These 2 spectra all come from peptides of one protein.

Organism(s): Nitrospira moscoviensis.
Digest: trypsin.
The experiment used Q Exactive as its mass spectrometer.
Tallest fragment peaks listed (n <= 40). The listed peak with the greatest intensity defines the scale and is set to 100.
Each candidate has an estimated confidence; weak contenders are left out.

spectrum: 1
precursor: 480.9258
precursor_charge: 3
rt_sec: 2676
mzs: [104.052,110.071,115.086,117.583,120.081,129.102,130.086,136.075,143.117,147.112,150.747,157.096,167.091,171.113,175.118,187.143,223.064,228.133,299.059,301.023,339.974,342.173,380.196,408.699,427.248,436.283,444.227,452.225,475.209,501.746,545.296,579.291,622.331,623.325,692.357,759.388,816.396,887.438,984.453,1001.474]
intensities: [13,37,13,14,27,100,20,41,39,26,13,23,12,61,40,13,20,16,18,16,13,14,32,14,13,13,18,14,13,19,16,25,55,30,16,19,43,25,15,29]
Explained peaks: 175.118 [y1 +R]; 452.225 [y3 +NY]; 622.331 [y5 +GL]; 759.388 [y6 +H]; 380.196 [y6²⁺]; 816.396 [y7 +G]; 887.438 [y8 +A]; 444.227 [y8²⁺]; 1001.474 [y9 +N]; 579.291 [y11²⁺ +GV]; 171.113 [b2 +LG]; 984.453 [y9-NH3]; 143.117 [a2]; 129.102 [GV-CO internal]; 157.096 [GV internal]; 228.133 [LN internal]; 342.173 [GVNA internal]; 110.071 [immonium H]; 136.075 [immonium Y]
Interpretation: LGIGVNAGHGLNYR [very high]

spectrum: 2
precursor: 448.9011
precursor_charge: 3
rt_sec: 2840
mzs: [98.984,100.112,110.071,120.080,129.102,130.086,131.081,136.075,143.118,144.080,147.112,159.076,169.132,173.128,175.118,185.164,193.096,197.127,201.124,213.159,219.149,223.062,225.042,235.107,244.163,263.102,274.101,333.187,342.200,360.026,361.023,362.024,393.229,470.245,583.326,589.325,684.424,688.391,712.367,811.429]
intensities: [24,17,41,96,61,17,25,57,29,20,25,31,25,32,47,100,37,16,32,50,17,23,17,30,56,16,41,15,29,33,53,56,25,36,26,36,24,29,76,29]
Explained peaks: 175.118 [y1 +R]; 333.187 [y3 +TG]; 470.245 [y4 +H]; 583.326 [y5 +L]; 712.367 [y6 +E]; 811.429 [y7 +V]; 201.124 [b2 +IS]; 173.128 [a2]; 244.163 [a3]; 274.101 [SAD internal]; 342.200 [VEL internal]; 110.071 [immonium H]; 120.080 [immonium F]
Interpretation: ISADFVELHTGR [very high]

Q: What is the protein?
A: Pyridoxine 5'-phosphate synthase (pdxJ, A0A0K2GIY9).

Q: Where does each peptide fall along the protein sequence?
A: ISADFVELHTGR (145-156), LGIGVNAGHGLNYR (183-196).

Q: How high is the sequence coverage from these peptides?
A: 26 of 237 residues, which is 11%.